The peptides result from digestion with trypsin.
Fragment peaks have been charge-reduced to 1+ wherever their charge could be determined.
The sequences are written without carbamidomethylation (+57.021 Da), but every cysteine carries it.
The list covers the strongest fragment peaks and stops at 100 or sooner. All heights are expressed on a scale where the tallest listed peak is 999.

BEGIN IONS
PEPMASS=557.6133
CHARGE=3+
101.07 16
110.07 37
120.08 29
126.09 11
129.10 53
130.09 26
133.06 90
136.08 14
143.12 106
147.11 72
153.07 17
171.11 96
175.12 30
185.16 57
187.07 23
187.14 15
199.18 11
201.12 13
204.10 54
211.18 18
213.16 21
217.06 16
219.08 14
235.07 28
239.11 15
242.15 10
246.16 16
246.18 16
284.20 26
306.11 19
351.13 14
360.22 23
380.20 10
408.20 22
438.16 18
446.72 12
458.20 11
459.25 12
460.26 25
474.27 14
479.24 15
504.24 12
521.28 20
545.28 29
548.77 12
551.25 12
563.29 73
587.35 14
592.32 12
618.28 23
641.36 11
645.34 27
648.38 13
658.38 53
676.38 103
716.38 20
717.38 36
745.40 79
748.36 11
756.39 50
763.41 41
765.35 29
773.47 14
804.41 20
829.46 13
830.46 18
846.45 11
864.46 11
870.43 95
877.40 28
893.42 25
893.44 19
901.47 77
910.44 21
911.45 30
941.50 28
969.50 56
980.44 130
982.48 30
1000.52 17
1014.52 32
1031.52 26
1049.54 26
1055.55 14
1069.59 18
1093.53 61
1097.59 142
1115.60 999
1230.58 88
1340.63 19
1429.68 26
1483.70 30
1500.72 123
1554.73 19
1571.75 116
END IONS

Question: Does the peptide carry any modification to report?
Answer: No.

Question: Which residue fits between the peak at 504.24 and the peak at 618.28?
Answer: Taking the difference yields 114.04, in agreement with asparagine (N), residue mass 114.04.

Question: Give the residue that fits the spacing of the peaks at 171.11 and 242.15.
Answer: The interval measures 71.04 and matches alanine (A), residue mass 71.04.

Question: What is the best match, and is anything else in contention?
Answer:
#1 VAAAQHISQFNEEAR	almost certain, 99%

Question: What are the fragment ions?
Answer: 101.07 is immonium Q, 110.07 is immonium H, 120.08 is immonium F, 143.12 is a2, 171.11 is b2, 175.12 is y1, 242.15 is b3, 246.16 is y2, 408.20 is int(AAQH), 504.24 is y4, 618.28 is y5, 765.35 is y6, 980.44 is y8, 1093.53 is y9, 1230.58 is y10, 1340.63 is y11-18, 1429.68 is y12, 1483.70 is y13-17, 1500.72 is y13, 1554.73 is y14-17, 1571.75 is y14

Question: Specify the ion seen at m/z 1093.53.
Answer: mz=1093.53; ion=y9; description=the last 9 residues (ISQFNEEAR), charge 1+

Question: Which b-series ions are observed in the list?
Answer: b2 and b3.